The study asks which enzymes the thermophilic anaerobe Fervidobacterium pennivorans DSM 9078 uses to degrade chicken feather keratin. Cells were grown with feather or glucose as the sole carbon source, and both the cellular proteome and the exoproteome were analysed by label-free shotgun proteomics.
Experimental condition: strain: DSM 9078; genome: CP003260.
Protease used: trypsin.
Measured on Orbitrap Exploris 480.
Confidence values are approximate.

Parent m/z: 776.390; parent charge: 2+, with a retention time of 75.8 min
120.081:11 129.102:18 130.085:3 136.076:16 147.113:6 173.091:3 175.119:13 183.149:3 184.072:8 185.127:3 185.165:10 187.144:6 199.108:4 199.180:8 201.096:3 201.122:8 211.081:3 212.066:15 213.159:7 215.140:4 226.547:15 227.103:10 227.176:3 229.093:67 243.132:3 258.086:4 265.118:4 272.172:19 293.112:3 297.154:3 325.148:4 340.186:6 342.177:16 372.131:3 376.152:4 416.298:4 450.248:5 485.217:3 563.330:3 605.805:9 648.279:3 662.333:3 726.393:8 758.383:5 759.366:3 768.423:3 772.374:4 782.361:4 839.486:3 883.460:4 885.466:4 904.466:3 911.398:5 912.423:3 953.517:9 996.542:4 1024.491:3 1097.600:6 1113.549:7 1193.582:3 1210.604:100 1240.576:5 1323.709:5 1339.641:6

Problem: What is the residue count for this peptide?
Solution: Length: 13 residues.

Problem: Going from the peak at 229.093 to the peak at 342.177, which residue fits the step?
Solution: The observed gap, 113.084, agrees with the residue mass of leucine or isoleucine (L/I), 113.084.

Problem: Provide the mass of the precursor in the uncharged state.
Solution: Computed: 1550.765 Da. Method: (m/z − 1.00728) × 2.

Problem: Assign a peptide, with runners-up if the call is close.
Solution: NNIPC(+57.02)NLYIGFAR
Estimated confidence: 99%
Competing matches: n/a

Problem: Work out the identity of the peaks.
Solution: y(10)+ (1210.604), b(2)+ (229.093), b(3)+ (342.177), Y immonium (136.076), b(2)-NH3+ (212.066), y(1)+ (175.119), F immonium (120.081), y(10)++ (605.805), y(8)+ (953.517), y(6)+ (726.393), y(9)+ (1113.549), y(4)+ (450.248), b(3)-NH3+ (325.148), a(2)+ (201.096), int. PC(+57.02)N (372.131), y(10)-NH3+ (1193.582), int. NIPC(+57.02) (485.217), y(5)+ (563.330), b(2)-H2O+ (211.081), int. PC(+57.02)NLY (648.279)

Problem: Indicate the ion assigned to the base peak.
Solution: m/z 1210.604 is due to y(10)+, that is, the last 10 residues (PCNLYIGFAR), charge 1+.

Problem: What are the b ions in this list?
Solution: b2 and b3.

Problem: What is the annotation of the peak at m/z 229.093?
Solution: The ion at m/z 229.093 is b(2)+, corresponding to the first 2 residues (NN), charge 1+.